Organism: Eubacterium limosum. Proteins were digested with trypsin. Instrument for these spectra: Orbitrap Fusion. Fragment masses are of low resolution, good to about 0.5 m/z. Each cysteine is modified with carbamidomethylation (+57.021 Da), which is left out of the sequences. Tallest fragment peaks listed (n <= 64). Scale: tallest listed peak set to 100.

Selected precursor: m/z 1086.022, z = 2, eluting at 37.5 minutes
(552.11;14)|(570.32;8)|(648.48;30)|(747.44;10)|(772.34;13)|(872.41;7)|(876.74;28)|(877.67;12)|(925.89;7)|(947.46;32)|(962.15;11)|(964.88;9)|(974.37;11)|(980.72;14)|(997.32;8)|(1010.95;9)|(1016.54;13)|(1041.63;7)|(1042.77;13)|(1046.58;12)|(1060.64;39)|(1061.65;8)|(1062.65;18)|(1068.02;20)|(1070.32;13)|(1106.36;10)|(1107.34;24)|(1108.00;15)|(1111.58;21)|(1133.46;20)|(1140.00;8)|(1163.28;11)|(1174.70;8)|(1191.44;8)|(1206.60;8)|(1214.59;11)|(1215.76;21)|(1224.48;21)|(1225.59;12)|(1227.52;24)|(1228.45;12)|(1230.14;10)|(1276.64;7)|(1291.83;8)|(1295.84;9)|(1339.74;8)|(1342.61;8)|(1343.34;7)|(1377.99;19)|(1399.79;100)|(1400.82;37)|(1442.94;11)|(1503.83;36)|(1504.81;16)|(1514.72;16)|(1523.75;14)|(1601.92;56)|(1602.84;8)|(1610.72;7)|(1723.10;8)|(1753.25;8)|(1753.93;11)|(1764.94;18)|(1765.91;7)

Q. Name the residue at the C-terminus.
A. The residue is lysine (K).

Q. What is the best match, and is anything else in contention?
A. ATAYYSDPEILAEVSEDLGK (99%)

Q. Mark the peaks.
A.
b5: 570.32
y6: 648.48
y7: 747.44
b7: 772.34
y8: 876.74
y8 isotope: 877.67
y9: 947.46
y17(2+): 964.88
y19-H2O(2+): 1041.63
y10: 1060.64
y10 isotope: 1061.65
b10: 1111.58
b11-H2O: 1206.60
b11: 1224.48
b11 isotope: 1225.59
b12: 1295.84
y13: 1399.79
y13 isotope: 1400.82
y14: 1514.72
b14: 1523.75
y15: 1601.92
y15 isotope: 1602.84
b15: 1610.72
y16: 1764.94
y16 isotope: 1765.91

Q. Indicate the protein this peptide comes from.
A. Pyridoxal 5'-phosphate synthase subunit PdxS (pdxS, A0ABT5UWK1), residues 250 to 269.